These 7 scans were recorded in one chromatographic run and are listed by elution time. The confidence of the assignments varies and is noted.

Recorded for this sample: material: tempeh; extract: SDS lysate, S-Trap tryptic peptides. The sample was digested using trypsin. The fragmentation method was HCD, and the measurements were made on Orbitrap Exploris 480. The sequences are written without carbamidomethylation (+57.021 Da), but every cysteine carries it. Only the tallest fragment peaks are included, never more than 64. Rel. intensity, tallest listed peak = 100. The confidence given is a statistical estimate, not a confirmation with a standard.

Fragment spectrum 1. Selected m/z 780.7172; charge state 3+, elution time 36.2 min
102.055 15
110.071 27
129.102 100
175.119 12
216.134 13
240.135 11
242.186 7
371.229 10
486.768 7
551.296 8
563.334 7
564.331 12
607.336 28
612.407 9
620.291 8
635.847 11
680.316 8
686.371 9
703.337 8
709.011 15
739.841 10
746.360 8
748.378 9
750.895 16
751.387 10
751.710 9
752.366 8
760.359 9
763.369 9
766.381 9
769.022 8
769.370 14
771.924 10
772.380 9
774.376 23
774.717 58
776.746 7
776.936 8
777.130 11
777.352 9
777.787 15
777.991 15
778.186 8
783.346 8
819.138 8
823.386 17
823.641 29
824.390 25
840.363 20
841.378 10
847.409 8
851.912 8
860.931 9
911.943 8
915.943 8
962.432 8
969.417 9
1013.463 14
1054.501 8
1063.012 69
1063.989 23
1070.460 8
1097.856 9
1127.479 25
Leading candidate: SKGGQTRKEQLGTEGYQEMGR
Posterior probability: 90%
Molecular formula: C95H158N32O35S
Cleavages seen: 10 of 20
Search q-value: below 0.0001
Observed mass: 2339.130 Da
Identified fragments: 102.055: E immonium; 175.119: y1; 216.134: b2; 486.768: b9²⁺; 607.336: b11²⁺; 620.291: y5; 635.847: b12²⁺; 686.371: b13²⁺; 709.011: y19³⁺; 750.895: b14²⁺; 751.710: y20³⁺; 774.717: precursor-H2O³⁺; 783.346: y6; 840.363: y7; 860.931: b16²⁺; 969.417: y8; 1054.501: y19-NH3²⁺; 1063.012: y19²⁺; 1070.460: y9; 1127.479: y10

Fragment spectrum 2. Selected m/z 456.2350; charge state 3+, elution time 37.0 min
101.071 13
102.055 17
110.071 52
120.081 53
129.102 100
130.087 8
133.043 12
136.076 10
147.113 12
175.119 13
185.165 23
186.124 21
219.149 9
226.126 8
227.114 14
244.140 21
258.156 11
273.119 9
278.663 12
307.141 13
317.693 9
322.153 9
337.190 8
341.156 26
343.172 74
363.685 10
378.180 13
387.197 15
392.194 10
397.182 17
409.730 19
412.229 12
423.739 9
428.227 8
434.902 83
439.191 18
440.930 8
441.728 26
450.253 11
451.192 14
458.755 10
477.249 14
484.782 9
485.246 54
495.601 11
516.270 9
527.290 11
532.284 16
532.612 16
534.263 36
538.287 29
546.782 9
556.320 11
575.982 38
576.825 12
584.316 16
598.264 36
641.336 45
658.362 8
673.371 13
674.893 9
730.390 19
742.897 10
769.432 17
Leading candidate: GGVRDVGKFEM[+15.9949]R
Posterior probability: 99%
Molecular formula: C57H95N19O18S
Cleavages seen: 7 of 11
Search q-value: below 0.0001
Observed mass: 1365.683 Da
Identified fragments: 102.055: E immonium; 120.081: F immonium; 175.119: y1; 186.124: a3; 258.156: y2-CH4SO; 322.153: y2; 363.685: y5²⁺; 387.197: y3-CH4SO; 392.194: y6²⁺; 409.730: y7-CH4SO²⁺; 428.227: GVRD internal; 434.902: precursor-CH4SO³⁺; 441.728: y7²⁺; 451.192: y3; 458.755: b9²⁺; 485.246: b5; 534.263: y4-CH4SO; 556.320: a6; 584.316: b6; 598.264: y4; 641.336: b7; 769.432: b8
Likely co-fragmented peptide: VLQHRVPAGHGPVVACK (4+), giving 147.113: y1; 307.141: y2; 378.180: y3; 477.249: y4; 673.371: y6; 730.390: y7

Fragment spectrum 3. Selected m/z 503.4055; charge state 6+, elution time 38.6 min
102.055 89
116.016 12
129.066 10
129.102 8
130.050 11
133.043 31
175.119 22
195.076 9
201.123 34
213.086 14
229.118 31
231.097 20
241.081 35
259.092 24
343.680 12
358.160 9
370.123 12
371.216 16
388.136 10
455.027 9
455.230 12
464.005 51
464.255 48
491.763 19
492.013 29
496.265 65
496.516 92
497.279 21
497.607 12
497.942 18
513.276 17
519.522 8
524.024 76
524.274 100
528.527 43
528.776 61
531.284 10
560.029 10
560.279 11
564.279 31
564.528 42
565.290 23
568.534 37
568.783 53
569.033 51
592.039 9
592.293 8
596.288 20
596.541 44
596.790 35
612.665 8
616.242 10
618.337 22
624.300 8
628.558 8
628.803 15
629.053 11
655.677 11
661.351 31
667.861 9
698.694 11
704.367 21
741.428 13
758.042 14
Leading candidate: VEEEEECEEGQIPRPRPQHPERER
Posterior probability: 90%
Molecular formula: C123H195N41O46S
Cleavages seen: 8 of 23
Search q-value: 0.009
Observed mass: 3014.389 Da
Identified fragments: 102.055: E immonium; 133.043: C(cam) immonium; 175.119: y1; 201.123: a2; 229.118: b2; 343.680: y5²⁺; 358.160: b3; 616.242: b5; 618.337: y15³⁺; 661.351: y16³⁺; 704.367: y17³⁺

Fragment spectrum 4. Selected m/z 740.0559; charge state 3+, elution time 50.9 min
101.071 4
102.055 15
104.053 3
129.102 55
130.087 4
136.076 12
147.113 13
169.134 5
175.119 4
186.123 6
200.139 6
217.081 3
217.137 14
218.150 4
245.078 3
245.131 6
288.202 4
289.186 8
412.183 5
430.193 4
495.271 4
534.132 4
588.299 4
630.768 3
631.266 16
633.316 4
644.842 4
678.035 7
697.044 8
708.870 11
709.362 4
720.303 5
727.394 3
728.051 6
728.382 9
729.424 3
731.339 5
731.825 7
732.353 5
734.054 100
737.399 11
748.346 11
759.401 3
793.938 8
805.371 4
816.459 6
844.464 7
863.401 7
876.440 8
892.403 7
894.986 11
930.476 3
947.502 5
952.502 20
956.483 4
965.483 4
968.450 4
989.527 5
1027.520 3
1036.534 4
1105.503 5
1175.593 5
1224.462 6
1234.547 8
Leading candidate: EGKDTTLGKLGELKDSAADAAK
Posterior probability: 99%
Molecular formula: C93H160N26O36
Cleavages seen: 16 of 21
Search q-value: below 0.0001
Observed mass: 2217.146 Da
Identified fragments: 102.055: a1; 129.102: y1-H2O; 130.087: y1-NH3; 147.113: y1; 186.123: GK internal; 200.139: y2-H2O; 217.081: DT internal; 218.150: y2; 289.186: y3; 412.183: b4-H2O; 430.193: b4; 495.271: y10²⁺; 588.299: y12²⁺; 633.316: y7; 644.842: y13²⁺; 678.035: y20³⁺; 697.044: y21³⁺; 727.394: b14-NH3²⁺; 734.054: precursor-H2O³⁺; 737.399: y15²⁺; 748.346: y8; 793.938: y16²⁺; 844.464: y17²⁺; 876.440: y9; 894.986: y18²⁺; 930.476: b9; 952.502: y19²⁺; 956.483: b19-H2O²⁺; 965.483: b19²⁺; 989.527: y10; 1027.520: b21-H2O²⁺; 1036.534: b21²⁺; 1175.593: y12

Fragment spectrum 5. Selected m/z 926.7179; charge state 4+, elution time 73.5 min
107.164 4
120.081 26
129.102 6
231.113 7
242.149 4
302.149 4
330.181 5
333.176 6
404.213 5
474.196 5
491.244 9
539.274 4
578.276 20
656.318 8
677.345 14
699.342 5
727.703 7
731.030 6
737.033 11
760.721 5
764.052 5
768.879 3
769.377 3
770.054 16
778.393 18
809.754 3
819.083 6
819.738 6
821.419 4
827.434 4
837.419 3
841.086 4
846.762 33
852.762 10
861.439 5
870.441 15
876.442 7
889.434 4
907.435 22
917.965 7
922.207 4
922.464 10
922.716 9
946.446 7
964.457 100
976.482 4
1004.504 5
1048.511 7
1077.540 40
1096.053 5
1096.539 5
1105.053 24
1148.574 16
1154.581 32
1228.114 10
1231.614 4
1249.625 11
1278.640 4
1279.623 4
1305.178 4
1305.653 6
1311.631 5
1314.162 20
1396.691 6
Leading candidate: [-17.0265]-QYAQKPKPSEGNPQKEGTGSIVFTAIGETVSSAGEK
Posterior probability: 99%
Molecular formula: C161H255N43O57
Cleavages seen: 20 of 35
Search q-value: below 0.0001
Observed mass: 3702.842 Da
Identified fragments: 120.081: F immonium; 129.102: y1-H2O; 242.149: AIG internal; 333.176: y3; 404.213: y4; 474.196: b4; 491.244: y5; 539.274: y11²⁺; 578.276: y6; 656.318: b12²⁺; 677.345: y7; 699.342: b6; 737.033: b21³⁺; 768.879: b14²⁺; 769.377: b14²⁺ isotope; 770.054: b22³⁺; 778.393: y8; 819.083: b23³⁺; 827.434: b7; 852.762: b24³⁺; 876.442: b25³⁺; 907.435: y9; 922.207: precursor-H2O⁴⁺; 922.464: precursor-NH3⁴⁺; 922.716: precursor-NH3⁴⁺ isotope; 946.446: y10-H2O; 964.457: y10; 976.482: b18²⁺; 1048.511: b20²⁺; 1077.540: y11; 1096.539: b21-NH3²⁺; 1105.053: b21²⁺; 1148.574: y12; 1154.581: b22²⁺; 1228.114: b23²⁺; 1231.614: y13-H2O; 1249.625: y13; 1278.640: b24²⁺; 1305.653: b25-NH3²⁺; 1311.631: b12; 1314.162: b25²⁺; 1396.691: y14

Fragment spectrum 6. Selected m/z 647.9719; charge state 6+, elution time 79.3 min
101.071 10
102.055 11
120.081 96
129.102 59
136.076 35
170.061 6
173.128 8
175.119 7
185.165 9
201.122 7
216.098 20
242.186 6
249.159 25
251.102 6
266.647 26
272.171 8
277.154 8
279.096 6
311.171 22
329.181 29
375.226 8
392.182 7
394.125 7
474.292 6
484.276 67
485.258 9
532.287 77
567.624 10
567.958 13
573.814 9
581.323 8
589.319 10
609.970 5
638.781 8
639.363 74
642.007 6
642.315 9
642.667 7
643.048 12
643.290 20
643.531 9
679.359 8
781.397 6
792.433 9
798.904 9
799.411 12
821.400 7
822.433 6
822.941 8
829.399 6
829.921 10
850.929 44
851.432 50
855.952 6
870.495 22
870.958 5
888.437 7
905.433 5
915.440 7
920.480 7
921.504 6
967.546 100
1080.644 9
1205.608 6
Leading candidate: IYDYDVYNDLGDPDKGENHARPVLGGNDTFPYPR
Posterior probability: 60%
Observed mass: 3881.788 Da
Identified fragments: 102.055: E immonium; 120.081: F immonium; 136.076: Y immonium; 175.119: y1; 249.159: a2; 266.647: y4²⁺; 272.171: y2; 277.154: b2; 392.182: b3; 394.125: DYD internal; 532.287: y4; 679.359: y5

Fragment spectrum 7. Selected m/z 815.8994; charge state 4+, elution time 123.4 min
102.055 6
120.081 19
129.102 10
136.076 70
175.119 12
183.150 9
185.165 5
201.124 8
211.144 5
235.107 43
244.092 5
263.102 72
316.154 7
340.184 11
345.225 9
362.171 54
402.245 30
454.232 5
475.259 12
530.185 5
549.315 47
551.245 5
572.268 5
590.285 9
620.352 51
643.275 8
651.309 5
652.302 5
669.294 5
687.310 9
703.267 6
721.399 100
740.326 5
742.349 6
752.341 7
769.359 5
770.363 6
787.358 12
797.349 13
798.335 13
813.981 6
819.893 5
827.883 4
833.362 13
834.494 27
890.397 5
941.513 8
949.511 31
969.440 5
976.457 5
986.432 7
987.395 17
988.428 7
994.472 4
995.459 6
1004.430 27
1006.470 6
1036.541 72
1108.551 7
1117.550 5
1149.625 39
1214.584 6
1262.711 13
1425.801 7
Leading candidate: [+42.0106]-DFVLDNEGNPLSNGGTYYILSDITAFGGIR
Posterior probability: 90%
Molecular formula: C146H218N36O49
Cleavages seen: 10 of 29
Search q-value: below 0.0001
Observed mass: 3259.568 Da
Identified fragments: 102.055: E immonium; 120.081: F immonium; 136.076: Y immonium; 175.119: y1; 183.150: PL-CO internal; 201.124: LS internal; 211.144: PL internal; 244.092: NE internal; 345.225: y3; 402.245: y4; 475.259: y9²⁺; 549.315: y5; 620.352: y6; 721.399: y7; 949.511: y9; 1036.541: y10; 1149.625: y11; 1262.711: y12